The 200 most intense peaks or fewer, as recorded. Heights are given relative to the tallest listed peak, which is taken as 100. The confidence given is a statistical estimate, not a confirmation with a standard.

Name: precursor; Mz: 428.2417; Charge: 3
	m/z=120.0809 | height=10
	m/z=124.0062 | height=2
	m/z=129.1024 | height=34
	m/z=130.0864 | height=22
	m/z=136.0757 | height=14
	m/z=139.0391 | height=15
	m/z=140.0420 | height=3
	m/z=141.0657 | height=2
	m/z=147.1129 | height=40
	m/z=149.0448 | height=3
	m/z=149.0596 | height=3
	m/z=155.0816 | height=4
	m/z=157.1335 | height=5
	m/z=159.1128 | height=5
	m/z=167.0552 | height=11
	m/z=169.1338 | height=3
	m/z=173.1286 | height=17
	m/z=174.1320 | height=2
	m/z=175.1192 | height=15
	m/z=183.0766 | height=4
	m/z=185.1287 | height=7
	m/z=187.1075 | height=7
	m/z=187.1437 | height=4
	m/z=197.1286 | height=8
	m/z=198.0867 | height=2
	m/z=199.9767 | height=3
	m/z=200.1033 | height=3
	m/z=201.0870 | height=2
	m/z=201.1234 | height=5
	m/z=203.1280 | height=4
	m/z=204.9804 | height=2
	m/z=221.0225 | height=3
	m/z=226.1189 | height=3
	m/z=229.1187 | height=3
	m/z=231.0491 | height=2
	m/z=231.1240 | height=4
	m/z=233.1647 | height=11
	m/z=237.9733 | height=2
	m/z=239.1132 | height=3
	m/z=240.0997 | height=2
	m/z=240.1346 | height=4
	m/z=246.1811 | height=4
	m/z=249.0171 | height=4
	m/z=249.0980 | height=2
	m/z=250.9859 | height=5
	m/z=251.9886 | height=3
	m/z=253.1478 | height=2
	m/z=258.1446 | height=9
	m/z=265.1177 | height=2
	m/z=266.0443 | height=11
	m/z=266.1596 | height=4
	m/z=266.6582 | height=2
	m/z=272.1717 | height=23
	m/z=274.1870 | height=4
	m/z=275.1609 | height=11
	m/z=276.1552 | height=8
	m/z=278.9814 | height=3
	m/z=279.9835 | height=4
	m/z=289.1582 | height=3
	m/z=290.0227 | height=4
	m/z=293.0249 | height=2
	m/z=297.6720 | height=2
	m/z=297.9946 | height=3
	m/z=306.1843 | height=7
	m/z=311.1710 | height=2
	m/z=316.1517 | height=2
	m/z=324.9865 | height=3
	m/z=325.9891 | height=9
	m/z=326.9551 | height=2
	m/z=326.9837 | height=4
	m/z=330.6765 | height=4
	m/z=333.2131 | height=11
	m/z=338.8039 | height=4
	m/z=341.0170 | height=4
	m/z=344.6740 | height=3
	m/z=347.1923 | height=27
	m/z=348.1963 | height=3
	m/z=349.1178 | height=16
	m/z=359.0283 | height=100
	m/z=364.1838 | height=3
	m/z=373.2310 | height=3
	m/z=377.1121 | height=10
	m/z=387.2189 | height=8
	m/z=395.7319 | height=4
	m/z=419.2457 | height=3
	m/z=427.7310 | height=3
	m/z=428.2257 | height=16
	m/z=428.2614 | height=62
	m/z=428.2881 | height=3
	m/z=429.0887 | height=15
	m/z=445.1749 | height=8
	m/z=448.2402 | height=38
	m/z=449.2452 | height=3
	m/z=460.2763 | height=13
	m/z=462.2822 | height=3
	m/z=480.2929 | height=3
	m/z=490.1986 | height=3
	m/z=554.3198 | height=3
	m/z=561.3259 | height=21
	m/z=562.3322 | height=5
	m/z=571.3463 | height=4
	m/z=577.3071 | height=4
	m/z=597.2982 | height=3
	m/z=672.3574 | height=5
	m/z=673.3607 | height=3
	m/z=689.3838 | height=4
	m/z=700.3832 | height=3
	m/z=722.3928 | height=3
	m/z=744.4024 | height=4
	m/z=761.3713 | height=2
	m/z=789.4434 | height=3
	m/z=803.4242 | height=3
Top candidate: KHTLNQIDSVK [0.99]
Formula: C55H95N17O18; Calculated mass: 1281.7041 Da; Precursor mass error: -0.6 ppm; Intensity explained: 24%; Backbone bonds with an ion: 8 of 10; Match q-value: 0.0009; From protein: Alpha-2-HS-glycoprotein (AHSG, P12763); Residues: 57-67; Protein's organism: Bos taurus; Precursor neutral mass: 1281.703 Da; Termini: one end was not made by the enzyme
Peaks accounted for:
147.1129 → y_1 +K
246.1811 → y_2 +V
333.2131 → y_3 +S
448.2402 → y_4 +D
561.3259 → y_5 +I
689.3838 → y_6 +Q
803.4242 → y_7 +N
266.1596 → b_2 +KH
480.2929 → b_4 +TL
297.6720 → b_5 2+ +N
722.3928 → b_6 +Q
129.1024 → y_1-H2O
130.0864 → y_1-NH3
672.3574 → y_6-NH3
462.2822 → b_4-H2O
577.3071 → b_5-NH3
289.1582 → b_5-NH3 2+
316.1517 → int. IDS
449.2452 → y_4 13C
562.3322 → y_5 13C
673.3607 → y_6-NH3 13C

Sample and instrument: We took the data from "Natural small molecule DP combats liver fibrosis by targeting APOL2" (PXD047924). Origin (species): Homo sapiens. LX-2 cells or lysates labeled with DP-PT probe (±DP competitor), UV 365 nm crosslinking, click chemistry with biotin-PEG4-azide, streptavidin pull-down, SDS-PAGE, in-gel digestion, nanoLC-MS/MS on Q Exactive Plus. The sample: strain: LX-2; material: hepatic stellate cell lysate (in vitro labeling); comparison: 20 µM DP-PT probe versus 20 µM DP-PT probe plus 100 µM DP. Peptides were produced with trypsin as the protease. Fragment ions were generated by HCD.